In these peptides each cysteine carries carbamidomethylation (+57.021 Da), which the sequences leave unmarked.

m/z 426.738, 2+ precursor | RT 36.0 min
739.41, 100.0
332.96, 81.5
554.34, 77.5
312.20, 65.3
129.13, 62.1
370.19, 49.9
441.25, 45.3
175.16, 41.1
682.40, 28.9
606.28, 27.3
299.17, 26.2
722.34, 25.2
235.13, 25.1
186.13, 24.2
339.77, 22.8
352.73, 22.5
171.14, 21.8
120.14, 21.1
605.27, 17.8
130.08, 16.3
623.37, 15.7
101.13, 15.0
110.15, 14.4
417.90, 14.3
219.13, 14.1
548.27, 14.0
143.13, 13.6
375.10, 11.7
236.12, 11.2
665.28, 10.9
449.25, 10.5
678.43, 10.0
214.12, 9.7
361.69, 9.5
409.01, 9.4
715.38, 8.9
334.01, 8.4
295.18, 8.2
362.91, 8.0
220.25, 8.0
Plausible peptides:
1. LGQLEHR	confident, 99%
Calculated mass: 851.4613 Da
Share of listed intensity explained: 53%
Bonds covered: 6 of 6
Protein match: Uncharacterized protein (SPN3US_0077, G5DEH0)
Residues: 451-457
Species: Salmonella phage
Observed mass: 851.461 Da
Order not fixed by the main ion series: none
Marked peaks:
* 110.15 = imm(H)
* 143.13 = a2
* 171.14 = b2
* 175.16 = y1
* 295.18 = y2-NH3
* 299.17 = b3
* 312.20 = y2
* 370.19 = y6++
* 417.90 = prec-H2O++
* 441.25 = y3
* 554.34 = y4
* 678.43 = b6
* 682.40 = y5
* 722.34 = y6-NH3
* 739.41 = y6

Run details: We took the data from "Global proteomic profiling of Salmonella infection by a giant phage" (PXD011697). The specimen is from Salmonella phage SPN3US. Experimental condition: material: cells; medium: M9CA medium with glucose. Cleaved with trypsin. Run on Orbitrap Fusion Lumos. Fragment m/z values are accurate only to about 0.5.